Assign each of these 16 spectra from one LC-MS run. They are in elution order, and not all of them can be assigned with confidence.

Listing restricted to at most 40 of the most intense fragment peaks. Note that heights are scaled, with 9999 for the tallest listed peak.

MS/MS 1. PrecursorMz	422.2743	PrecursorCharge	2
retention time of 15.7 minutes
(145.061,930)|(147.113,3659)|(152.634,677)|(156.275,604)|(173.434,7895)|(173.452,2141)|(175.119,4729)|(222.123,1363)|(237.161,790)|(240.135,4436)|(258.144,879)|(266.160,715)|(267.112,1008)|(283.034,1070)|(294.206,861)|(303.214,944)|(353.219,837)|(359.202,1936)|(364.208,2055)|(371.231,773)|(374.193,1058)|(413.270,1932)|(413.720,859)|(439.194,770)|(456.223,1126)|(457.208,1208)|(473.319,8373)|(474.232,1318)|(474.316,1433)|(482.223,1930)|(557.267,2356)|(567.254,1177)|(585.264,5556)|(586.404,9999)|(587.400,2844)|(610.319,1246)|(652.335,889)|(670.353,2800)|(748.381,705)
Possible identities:
- EKLGIKR - 30%
Peak assignments:
y1	175.119
y2	303.214
y4	473.319
y4++	237.161
y5	586.404
b2	258.144
b3	371.231
b2-H2O	240.135
b3-H2O	353.219
prec-H2O++	413.270

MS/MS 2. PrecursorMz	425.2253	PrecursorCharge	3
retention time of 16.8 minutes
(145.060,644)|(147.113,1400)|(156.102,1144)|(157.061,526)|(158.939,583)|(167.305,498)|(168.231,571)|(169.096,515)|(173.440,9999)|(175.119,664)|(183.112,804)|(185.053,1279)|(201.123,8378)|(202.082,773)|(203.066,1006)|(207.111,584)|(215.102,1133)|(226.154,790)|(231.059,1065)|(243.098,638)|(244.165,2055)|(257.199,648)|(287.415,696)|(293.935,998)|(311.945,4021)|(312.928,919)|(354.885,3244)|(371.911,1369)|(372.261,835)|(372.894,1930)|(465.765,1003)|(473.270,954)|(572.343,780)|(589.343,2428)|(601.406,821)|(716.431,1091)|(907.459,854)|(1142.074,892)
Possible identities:
- DIDDVDTKKPK - 90%
Share of listed intensity explained: 30%
Bond coverage: 6 of 10
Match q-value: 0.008
Peak assignments:
y1	147.113
y2	244.165
y3	372.261
y5	601.406
y6	716.431
y8++	465.765
y2-H2O	226.154
a2	201.123
internal-DTKK	473.270

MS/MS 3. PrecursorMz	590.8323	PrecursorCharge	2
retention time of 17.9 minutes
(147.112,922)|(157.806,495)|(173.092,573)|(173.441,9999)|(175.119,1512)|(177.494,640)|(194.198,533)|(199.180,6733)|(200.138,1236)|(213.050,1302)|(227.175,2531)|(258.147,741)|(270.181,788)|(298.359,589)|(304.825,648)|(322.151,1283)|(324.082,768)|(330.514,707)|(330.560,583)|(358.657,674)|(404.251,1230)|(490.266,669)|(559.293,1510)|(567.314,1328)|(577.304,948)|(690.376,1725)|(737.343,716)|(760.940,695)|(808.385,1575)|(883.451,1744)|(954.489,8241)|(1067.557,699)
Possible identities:
- IIASTQYKEK - 95%
Share of listed intensity explained: 43%
Bond coverage: 5 of 9
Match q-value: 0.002
Peak assignments:
y1	147.112
y3	404.251
y4	567.314
y7	883.451
y8	954.489
b2	227.175
y2-H2O	258.147
a2	199.180

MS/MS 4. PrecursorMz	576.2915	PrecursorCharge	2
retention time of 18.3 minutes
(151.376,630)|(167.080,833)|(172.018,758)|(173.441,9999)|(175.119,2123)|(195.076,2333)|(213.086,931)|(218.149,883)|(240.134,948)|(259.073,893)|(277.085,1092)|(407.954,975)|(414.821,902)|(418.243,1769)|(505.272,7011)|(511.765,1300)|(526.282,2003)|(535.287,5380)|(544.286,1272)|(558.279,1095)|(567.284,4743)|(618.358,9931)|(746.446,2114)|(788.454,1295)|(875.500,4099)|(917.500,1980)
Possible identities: no reliable match

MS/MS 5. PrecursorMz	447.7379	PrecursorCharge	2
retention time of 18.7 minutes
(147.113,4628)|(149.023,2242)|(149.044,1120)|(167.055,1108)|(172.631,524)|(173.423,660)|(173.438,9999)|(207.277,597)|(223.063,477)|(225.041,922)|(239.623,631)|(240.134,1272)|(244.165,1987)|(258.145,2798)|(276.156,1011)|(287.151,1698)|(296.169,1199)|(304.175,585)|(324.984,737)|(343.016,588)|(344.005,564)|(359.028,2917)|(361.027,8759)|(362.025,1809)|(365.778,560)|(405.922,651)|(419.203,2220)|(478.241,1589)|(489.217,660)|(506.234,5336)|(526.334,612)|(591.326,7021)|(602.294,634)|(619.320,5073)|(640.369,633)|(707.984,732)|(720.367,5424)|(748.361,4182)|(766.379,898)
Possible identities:
- FRDSLEK - 80%
Peak assignments:
y1	147.113
y2	276.156
b2	304.175
b3	419.203
b4	506.234
b5	619.320
b6	748.361
y2-H2O	258.145
b2-NH3	287.151
b5-NH3	602.294
a4	478.241
a5	591.326
a6	720.367

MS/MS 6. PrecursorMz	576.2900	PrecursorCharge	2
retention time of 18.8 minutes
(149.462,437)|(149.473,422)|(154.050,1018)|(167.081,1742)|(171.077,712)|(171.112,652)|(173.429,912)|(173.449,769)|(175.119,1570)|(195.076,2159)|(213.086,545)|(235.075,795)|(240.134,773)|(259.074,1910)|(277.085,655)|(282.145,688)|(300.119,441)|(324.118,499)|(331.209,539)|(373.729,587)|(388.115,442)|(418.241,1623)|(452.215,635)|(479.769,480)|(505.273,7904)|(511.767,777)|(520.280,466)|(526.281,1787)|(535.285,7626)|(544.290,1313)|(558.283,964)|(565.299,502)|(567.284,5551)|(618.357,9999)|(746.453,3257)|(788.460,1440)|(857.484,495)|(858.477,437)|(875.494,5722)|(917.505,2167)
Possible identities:
- [Acetyl]-M[Oxidation]SELSKRDK - 40%
Peak assignments:
y3	418.241
y6	746.453
y6++	373.729
y7	875.494
b2	277.085
y7-H2O	857.484
b2-CH4SO	213.086
b2-H2O	259.074
b3-H2O	388.115
prec-CH4SO++	544.290
prec-H2O++	567.284

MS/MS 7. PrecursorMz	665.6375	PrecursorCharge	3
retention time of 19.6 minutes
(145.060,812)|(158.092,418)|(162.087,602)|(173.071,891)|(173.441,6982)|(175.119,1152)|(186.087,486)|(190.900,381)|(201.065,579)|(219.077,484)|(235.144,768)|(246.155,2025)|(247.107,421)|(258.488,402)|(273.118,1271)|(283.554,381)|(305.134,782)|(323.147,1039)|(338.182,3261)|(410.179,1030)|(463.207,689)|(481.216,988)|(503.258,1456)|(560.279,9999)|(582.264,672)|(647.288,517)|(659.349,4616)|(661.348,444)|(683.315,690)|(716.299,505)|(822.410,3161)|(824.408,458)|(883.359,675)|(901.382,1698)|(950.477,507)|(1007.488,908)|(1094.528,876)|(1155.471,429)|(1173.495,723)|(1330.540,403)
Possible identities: none found

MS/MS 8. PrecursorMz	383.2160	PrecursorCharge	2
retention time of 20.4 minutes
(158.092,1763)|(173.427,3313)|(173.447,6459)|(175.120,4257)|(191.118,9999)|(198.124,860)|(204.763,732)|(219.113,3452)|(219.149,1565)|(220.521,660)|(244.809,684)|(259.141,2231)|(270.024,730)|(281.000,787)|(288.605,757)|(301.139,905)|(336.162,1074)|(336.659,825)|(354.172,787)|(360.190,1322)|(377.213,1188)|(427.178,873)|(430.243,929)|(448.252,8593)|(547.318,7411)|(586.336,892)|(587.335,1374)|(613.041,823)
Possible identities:
- AFVATTR - 80%
Peak assignments:
y1	175.120
y3	377.213
y4	448.252
y5	547.318
b2	219.113
y1-NH3	158.092
y2-NH3	259.141
y3-NH3	360.190
y4-H2O	430.243
a2	191.118

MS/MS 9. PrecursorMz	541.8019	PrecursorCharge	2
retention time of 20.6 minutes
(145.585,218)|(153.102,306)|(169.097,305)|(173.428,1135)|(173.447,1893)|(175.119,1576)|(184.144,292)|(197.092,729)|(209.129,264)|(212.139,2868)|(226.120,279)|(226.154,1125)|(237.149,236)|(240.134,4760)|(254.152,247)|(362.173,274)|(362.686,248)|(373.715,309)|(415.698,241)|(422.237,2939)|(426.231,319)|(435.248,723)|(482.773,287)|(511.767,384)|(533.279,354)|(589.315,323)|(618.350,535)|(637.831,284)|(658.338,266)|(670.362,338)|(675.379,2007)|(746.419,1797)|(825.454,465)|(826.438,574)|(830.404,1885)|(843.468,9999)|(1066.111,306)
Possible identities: unassigned

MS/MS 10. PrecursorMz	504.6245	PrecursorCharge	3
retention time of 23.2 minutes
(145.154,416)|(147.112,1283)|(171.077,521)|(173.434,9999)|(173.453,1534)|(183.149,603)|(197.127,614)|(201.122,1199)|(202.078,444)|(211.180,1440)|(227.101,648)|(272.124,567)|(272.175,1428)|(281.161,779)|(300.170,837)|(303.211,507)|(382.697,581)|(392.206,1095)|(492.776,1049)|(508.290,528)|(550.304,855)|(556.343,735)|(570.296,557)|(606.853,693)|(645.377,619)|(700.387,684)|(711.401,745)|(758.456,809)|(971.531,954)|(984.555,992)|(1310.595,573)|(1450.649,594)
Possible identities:
- LWLKENPEKNLK - 80%
Peak assignments:
y1	147.112
y8	971.531
y9++	550.304
y10++	606.853
b2	300.170
y6-NH3	711.401
a2	272.175

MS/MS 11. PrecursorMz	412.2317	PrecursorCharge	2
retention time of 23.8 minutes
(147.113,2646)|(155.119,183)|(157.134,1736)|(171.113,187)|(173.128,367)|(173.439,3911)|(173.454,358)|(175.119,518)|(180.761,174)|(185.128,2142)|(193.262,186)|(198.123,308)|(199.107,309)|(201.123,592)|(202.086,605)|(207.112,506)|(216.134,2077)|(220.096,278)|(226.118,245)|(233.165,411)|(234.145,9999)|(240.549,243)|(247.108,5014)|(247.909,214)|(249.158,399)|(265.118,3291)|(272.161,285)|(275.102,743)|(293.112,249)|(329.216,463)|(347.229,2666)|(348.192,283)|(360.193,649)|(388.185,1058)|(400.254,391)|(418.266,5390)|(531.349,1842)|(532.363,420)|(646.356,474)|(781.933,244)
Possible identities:
- EYIALSK - 90%
Share of listed intensity explained: 69%
Bond coverage: 5 of 6
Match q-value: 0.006
Peak assignments:
y1	147.113
y2	234.145
y3	347.229
y4	418.266
y5	531.349
b2	293.112
y2-H2O	216.134
y3-H2O	329.216
y4-H2O	400.254
y4-NH3++	201.123
b2-H2O	275.102
b3-H2O	388.185
a2	265.118
internal-IA-CO	157.134
internal-IA	185.128
internal-ALS	272.161
internal-YIA	348.192

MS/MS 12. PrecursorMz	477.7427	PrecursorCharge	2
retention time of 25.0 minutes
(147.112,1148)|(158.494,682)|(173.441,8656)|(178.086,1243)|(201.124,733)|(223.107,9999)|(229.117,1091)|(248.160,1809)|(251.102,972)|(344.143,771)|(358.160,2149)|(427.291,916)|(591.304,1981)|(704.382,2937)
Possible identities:
- SYLDEVTK - 80%
Peak assignments:
y1	147.112
y2	248.160
y5	591.304
y6	704.382
b2	251.102
a2	223.107
internal-VT	201.124
internal-LD	229.117
internal-DEV	344.143
internal-LDE	358.160

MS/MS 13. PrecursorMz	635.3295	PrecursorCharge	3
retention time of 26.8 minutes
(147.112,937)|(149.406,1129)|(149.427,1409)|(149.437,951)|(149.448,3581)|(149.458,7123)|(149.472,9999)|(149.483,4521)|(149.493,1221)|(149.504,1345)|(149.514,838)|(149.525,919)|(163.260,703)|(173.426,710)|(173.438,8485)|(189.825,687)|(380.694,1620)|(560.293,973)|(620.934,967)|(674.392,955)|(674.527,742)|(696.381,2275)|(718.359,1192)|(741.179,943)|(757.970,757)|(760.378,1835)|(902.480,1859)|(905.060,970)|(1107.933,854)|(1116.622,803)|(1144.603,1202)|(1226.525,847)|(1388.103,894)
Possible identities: no peptide assigned

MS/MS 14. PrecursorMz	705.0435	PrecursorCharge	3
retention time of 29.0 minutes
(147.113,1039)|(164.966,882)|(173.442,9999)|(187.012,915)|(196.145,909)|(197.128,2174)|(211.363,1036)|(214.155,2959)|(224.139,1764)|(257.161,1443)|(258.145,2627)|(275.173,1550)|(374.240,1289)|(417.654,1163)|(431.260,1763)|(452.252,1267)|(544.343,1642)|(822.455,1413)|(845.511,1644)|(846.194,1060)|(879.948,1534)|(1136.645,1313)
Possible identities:
- QLIDTYNEYKTTVLGVQK - 90%
Share of listed intensity explained: 50%
Bond coverage: 7 of 17
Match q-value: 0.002
Peak assignments:
y1	147.113
y2	275.173
y3	374.240
y4	431.260
y5	544.343
y8	845.511
y15++	879.948
y2-H2O	257.161
y2-NH3	258.145
b2-H2O	224.139
b4-H2O	452.252
a2	214.155

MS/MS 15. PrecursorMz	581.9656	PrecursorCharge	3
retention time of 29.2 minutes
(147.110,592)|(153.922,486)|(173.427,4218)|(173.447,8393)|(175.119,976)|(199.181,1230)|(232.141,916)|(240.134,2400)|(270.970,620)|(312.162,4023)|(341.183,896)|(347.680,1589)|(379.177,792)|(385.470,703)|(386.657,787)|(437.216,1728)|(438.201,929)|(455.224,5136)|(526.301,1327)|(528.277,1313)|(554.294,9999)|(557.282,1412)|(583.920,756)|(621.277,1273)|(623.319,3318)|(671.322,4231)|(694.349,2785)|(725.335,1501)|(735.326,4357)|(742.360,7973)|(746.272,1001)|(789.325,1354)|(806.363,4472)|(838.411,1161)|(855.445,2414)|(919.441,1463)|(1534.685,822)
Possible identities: none found

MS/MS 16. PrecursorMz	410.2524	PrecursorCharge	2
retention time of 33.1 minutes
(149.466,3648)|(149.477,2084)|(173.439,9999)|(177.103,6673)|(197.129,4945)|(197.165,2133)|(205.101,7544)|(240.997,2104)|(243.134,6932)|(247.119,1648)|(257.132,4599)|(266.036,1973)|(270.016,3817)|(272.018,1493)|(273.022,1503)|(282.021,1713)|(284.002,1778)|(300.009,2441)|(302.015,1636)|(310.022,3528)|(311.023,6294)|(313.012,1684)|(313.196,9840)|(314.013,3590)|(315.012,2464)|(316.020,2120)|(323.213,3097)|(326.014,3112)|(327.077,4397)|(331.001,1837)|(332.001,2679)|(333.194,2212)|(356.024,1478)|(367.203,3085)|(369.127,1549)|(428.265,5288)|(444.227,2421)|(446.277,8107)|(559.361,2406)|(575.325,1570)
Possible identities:
- GFKIIEL - 25%
Peak assignments:
b2	205.101
b3	333.194
b4	446.277
b5	559.361
y2-H2O	243.134
b4-H2O	428.265
a2	177.103

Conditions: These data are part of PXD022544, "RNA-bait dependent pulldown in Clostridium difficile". Sample: Clostridioides difficile 630. RNA-binding proteins of Clostridium difficile strain 630 were captured from cell lysate with biotinylated bait RNAs on streptavidin beads and identified by mass spectrometry. Bait RNAs coupled to adaptor-biotin streptavidin Dynabeads M-270; lysate applied, washed, eluted with LDS sample buffer; LC-MS/MS on Orbitrap Fusion. Peptides were produced with trypsin as the protease. Data were collected with HCD fragmentation on Orbitrap Fusion.